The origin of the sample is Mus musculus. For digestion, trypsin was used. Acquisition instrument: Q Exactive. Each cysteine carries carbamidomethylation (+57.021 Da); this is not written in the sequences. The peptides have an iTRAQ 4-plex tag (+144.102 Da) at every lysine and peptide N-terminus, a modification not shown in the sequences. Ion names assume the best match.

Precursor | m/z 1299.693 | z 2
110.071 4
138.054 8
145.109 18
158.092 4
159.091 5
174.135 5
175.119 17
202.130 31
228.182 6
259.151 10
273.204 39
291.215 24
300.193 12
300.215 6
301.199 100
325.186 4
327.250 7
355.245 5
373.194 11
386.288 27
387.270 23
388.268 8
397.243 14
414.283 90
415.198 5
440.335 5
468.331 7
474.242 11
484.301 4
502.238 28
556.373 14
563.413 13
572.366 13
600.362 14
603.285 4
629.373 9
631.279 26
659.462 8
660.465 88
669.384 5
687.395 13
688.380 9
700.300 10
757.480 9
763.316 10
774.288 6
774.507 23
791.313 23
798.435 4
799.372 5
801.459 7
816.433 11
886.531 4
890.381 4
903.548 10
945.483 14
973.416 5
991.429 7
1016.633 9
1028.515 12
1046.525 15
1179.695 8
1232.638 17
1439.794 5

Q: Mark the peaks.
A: 291.22 -> y(1) +K | 563.41 -> y(2) +K | 660.47 -> y(3) +P | 774.51 -> y(4) +N | 903.55 -> y(5) +E | 1016.63 -> y(6) +L | 1179.70 -> y(7) +Y | 202.13 -> b(1) +G | 301.20 -> b(2) +V | 414.28 -> b(3) +I | 600.36 -> b(4) +W | 687.40 -> b(5) +S | 816.43 -> b(6) +E | 945.48 -> b(7) +E | 1046.53 -> b(8) +T | 757.48 -> y(4)-17 | 886.53 -> y(5)-17 | 669.38 -> b(5)-18 | 1028.52 -> b(8)-18 | 174.14 -> a(1) | 273.20 -> a(2) | 386.29 -> a(3) | 572.37 -> a(4) | 484.30 -> int. NPK | 159.09 -> immonium W | 145.11 -> tag ion

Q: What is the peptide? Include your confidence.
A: GVIWSEETLMEYLENPKK [secure]

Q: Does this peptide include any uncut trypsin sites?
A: Yes: after K17 (1 in all).